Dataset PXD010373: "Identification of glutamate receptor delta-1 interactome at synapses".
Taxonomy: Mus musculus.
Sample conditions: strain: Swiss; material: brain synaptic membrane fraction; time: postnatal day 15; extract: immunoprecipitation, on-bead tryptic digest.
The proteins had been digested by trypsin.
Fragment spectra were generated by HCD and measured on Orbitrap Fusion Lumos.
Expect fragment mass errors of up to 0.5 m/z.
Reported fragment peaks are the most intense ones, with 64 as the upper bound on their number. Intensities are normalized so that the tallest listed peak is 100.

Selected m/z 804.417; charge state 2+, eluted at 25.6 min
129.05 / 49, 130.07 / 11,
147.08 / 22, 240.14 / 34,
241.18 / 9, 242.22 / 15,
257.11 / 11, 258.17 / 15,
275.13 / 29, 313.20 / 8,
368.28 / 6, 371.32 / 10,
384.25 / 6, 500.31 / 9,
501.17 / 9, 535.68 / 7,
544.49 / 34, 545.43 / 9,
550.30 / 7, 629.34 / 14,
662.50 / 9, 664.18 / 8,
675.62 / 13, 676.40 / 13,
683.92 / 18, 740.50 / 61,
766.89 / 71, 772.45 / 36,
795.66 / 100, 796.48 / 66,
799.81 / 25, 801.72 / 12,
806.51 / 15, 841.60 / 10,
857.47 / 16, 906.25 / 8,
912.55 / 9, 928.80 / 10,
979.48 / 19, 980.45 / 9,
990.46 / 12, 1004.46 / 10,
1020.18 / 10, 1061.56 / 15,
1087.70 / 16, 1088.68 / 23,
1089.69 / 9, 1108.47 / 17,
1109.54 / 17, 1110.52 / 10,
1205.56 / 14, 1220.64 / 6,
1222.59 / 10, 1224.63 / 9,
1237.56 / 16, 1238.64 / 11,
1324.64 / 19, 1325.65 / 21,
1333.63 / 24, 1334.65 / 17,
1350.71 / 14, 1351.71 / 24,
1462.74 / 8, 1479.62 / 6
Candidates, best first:
1. KELEEEVSNFQKK (confidence 99%)
Share of listed intensity explained: 45%; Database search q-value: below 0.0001; Protein's organism: Mus musculus; Observed mass: 1606.819 Da; Order not fixed by the main ion series: E6-V7, S8-N9
Assigned peaks:
129.05 / 49 <y1-H2O+>, 130.07 / 11 <unknown>,
147.08 / 22 <y1+>, 240.14 / 34 <b2-H2O+>,
241.18 / 9 <unknown>, 242.22 / 15 <unknown>,
257.11 / 11 <y2-H2O+>, 258.17 / 15 <b2+ or y2-NH3+>,
275.13 / 29 <y2+>, 313.20 / 8 <unknown>,
368.28 / 6 <unknown>, 371.32 / 10 <b3+>,
384.25 / 6 <unknown>, 500.31 / 9 <b4+>,
501.17 / 9 <unknown>, 535.68 / 7 <unknown>,
544.49 / 34 <unknown>, 545.43 / 9 <unknown>,
550.30 / 7 <y4+>, 629.34 / 14 <b5+>,
662.50 / 9 <unknown>, 664.18 / 8 <unknown>,
675.62 / 13 <unknown>, 676.40 / 13 <unknown>,
683.92 / 18 <unknown>, 740.50 / 61 <y12++>,
766.89 / 71 <unknown>, 772.45 / 36 <unknown>,
795.66 / 100 <parent-H2O++>, 796.48 / 66 <unknown>,
799.81 / 25 <unknown>, 801.72 / 12 <unknown>,
806.51 / 15 <unknown>, 841.60 / 10 <unknown>,
857.47 / 16 <b7+>, 906.25 / 8 <unknown>,
912.55 / 9 <unknown>, 928.80 / 10 <unknown>,
979.48 / 19 <y8+>, 980.45 / 9 <y8+ 13C>,
990.46 / 12 <unknown>, 1004.46 / 10 <unknown>,
1020.18 / 10 <unknown>, 1061.56 / 15 <unknown>,
1087.70 / 16 <unknown>, 1088.68 / 23 <unknown>,
1089.69 / 9 <unknown>, 1108.47 / 17 <y9+>,
1109.54 / 17 <unknown>, 1110.52 / 10 <unknown>,
1205.56 / 14 <b10+>, 1220.64 / 6 <y10-NH3+>,
1222.59 / 10 <unknown>, 1224.63 / 9 <unknown>,
1237.56 / 16 <y10+>, 1238.64 / 11 <y10+ 13C>,
1324.64 / 19 <unknown>, 1325.65 / 21 <unknown>,
1333.63 / 24 <b11+>, 1334.65 / 17 <b11+ 13C>,
1350.71 / 14 <y11+>, 1351.71 / 24 <unknown>,
1462.74 / 8 <unknown>, 1479.62 / 6 <y12+>